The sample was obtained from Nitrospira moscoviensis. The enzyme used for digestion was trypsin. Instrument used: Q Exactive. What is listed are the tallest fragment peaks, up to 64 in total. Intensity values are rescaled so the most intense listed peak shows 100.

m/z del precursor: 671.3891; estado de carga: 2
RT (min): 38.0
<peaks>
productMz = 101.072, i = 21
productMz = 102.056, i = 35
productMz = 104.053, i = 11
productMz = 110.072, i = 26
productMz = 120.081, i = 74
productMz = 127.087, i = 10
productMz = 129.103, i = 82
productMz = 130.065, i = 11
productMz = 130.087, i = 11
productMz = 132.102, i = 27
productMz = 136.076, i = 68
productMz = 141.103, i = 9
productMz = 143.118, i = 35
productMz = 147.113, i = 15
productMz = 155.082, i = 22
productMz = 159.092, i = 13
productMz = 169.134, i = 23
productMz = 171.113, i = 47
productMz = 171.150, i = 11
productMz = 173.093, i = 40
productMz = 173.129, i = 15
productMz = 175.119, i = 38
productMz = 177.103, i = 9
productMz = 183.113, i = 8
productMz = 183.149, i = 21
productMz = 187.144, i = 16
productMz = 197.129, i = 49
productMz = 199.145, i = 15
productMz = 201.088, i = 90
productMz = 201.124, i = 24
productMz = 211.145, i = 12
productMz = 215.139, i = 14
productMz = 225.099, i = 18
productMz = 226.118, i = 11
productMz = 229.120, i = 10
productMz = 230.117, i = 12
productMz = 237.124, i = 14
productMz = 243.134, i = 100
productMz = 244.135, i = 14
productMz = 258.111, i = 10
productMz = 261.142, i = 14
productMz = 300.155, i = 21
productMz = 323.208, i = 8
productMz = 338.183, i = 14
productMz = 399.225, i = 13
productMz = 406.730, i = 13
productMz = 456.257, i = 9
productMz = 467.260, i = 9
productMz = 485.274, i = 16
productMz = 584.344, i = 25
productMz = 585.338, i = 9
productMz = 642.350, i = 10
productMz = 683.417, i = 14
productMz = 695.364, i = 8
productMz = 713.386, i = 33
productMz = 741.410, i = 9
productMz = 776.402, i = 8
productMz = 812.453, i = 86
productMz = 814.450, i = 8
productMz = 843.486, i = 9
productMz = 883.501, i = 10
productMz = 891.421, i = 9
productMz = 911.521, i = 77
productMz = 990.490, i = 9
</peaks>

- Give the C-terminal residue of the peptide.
  L/I = leucine or isoleucine.

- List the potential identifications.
  * GIDKAVEVVVAEL [0.99]

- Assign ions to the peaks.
  132.10: y1+; 261.14: y2+; 171.11: b2+; 485.27: b5+; 584.34: b6+; 713.39: b7+; 812.45: b8+; 406.73: b8++; 911.52: b9+; 243.13: y2-H2O+; 467.26: b5-H2O+; 143.12: a2+; 300.16: int(AVE); 399.23: int(AVEV); 102.06: imm E

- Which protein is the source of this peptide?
  Chaperonin GroEL (groEL, A0A0K2G9S5), residues 118 to 130.

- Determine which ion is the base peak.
  The signal at m/z 243.134 is annotated y2-H2O+: the last 2 residues (EL), charge 1+ after loss of water.

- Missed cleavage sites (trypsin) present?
  Uncut after K4; total 1.

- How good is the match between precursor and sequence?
  Against the calculated m/z of 671.3848, the error is +6.3 ppm.